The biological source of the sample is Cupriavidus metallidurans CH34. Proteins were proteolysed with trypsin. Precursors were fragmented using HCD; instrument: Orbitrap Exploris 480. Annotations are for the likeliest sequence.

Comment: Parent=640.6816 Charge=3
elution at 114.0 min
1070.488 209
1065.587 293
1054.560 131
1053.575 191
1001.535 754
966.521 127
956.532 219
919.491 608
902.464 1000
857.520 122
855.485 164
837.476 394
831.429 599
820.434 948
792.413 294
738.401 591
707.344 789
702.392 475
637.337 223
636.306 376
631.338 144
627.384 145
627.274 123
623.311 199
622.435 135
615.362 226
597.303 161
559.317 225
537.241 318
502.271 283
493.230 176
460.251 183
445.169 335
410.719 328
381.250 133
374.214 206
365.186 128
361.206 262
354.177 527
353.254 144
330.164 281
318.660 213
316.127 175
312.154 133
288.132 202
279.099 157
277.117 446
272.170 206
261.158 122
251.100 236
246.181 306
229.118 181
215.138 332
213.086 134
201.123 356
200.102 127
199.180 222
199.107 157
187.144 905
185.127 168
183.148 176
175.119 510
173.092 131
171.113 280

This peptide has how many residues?
Number of residues: 18.

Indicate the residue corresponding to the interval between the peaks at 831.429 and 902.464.
The gap equals 71.035 and corresponds to alanine (A), which has a residue mass of 71.037.

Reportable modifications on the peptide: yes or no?
No.

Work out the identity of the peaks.
ion	m/z
y1	175.119
y3	374.214
y4	502.271
y5	615.362
y6	702.392
y7	831.429
y8	902.464
y9	1001.535
b5	537.241
b6	636.306
b6++	318.660
b7	707.344
b7++	354.177
b8	820.434
b8++	410.719
b9	919.491
b9++	460.251
int(VA)	171.113
int(AL)	185.127
int(QA)	200.102
int(SL)	201.123
int(ESL-H2O)	312.154
int(ESL)	330.164

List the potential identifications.
  HVGDQVALVVAESLQQAR - very strong, 99%